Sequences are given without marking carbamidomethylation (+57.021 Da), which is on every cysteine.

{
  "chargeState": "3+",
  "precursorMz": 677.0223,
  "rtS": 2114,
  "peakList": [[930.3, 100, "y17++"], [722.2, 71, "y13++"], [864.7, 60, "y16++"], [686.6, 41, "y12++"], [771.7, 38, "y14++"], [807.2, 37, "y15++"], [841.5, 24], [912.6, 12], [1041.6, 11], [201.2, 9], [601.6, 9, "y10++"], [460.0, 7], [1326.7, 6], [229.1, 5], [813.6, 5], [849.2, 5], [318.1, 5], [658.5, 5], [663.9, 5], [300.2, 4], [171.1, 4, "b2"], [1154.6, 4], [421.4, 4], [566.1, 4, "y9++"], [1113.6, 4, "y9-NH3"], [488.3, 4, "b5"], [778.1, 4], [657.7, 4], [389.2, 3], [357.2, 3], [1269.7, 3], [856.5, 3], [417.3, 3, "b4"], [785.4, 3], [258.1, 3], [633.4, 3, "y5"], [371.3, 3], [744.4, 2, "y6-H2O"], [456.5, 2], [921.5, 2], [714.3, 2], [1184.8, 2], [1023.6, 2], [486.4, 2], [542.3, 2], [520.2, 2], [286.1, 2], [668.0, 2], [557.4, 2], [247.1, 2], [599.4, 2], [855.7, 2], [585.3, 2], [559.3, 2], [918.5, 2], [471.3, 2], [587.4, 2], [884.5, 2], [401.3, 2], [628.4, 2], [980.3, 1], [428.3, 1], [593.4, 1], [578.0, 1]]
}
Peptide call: AVMDAVAGIAPDRELPTFR, 99%
PTMs: none; Formula: C89H145N25O27S; Mass error: -0.6 ppm; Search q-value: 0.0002; Precursor neutral mass: 2028.045 Da; Order not fixed by the main ion series: A1-V2, G8-I9, P11-E14, L15-R19

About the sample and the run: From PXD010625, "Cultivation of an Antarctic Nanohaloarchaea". The protease here was trypsin. Measurements were performed with Orbitrap Fusion Lumos as the instrument. Fragment m/z values are accurate only to about 0.5.